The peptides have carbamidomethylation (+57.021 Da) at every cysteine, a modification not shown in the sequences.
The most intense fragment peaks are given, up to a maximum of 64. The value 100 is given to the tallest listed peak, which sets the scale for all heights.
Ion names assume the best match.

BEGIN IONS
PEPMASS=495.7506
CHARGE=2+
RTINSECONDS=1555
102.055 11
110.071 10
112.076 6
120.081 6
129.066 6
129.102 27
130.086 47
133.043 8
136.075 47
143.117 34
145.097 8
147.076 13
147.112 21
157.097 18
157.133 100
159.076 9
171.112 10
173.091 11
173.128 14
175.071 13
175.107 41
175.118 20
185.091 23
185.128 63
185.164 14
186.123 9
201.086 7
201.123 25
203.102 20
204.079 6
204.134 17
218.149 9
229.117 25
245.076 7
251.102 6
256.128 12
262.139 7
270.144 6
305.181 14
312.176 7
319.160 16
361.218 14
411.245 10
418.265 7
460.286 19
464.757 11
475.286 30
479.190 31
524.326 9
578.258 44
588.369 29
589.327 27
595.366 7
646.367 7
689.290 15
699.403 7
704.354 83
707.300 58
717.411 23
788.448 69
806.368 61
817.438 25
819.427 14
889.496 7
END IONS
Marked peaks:
| m/z | ion |
|---|---|
| 147.112 | y1 |
| 204.134 | y2 |
| 319.160 | y3 |
| 479.190 | y4 |
| 578.258 | y5 |
| 707.300 | y6 |
| 806.368 | y7 |
| 185.128 | b2 |
| 129.102 | y1-18 |
| 130.086 | y1-17 |
| 186.123 | y2-18 |
| 689.290 | y6-18 |
| 157.133 | a2 |
| 102.055 | Imm-E |
| 133.043 | Imm-C(cam) |
Candidates, best first:
#1 ALVEVCDGK - near certain, 99%
Modified residues: only the fixed ones | Precursor error: +1.5 ppm | Bond coverage: 7 of 8 | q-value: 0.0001 | Observed mass: 989.487 Da | Residues whose order the peaks leave open: A1-L2
Further peaks fit a co-eluting peptide: TTAEIGLGTK [z=2] - b2 203.102, y3 305.181, y4 418.265, y5 475.286, y6 588.369, y7 717.411, y8 788.448, y9 889.496

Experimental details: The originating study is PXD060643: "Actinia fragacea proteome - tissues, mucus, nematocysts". Taxon: Actinia fragacea. Recorded for this sample: material: nematocysts; extract: SDT buffer protein extract, trypsin digest. Cleaved with trypsin. The measurements were made on Q Exactive HF.